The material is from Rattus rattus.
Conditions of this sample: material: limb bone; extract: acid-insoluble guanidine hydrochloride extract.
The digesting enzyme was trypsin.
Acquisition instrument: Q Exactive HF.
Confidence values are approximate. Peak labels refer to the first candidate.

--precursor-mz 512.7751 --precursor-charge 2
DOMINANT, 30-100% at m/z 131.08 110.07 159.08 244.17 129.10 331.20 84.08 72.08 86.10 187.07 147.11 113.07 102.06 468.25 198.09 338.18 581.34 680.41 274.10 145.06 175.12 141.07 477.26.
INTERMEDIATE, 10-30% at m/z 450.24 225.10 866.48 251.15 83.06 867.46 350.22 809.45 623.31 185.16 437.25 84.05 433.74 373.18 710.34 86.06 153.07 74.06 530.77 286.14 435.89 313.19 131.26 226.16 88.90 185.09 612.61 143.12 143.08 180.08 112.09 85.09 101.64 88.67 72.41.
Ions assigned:
mz,ion
147.11,y1 +K
244.17,y2 +P
331.20,y3 +S
468.25,y4 +H
581.34,y5 +L
680.41,y6 +V
809.45,y7 +E
866.48,y8 +G
433.74,y8^2
477.26,y9^2 +S
159.08,b2 +AS
129.10,y1-H2O
226.16,y2-H2O
313.19,y3-H2O
450.24,y4-H2O
141.07,b2-H2O
198.09,b3-H2O
131.08,a2
145.06,int(SG)
185.09,int(SP)
225.10,int(HS)
251.15,int(LH)
274.10,int(SGE)
286.14,int(GEV)
338.18,int(LHS)
350.22,int(VLH)
373.18,int(SGEV)
437.25,int(VLHS)
72.08,immonium V
84.05,immonium E-H2O
84.08,immonium K-NH3
86.10,immonium L/I
102.06,immonium E
110.07,immonium H
ID: ASGEVLHSPK, 99%
Cleavages seen: 9 of 9 | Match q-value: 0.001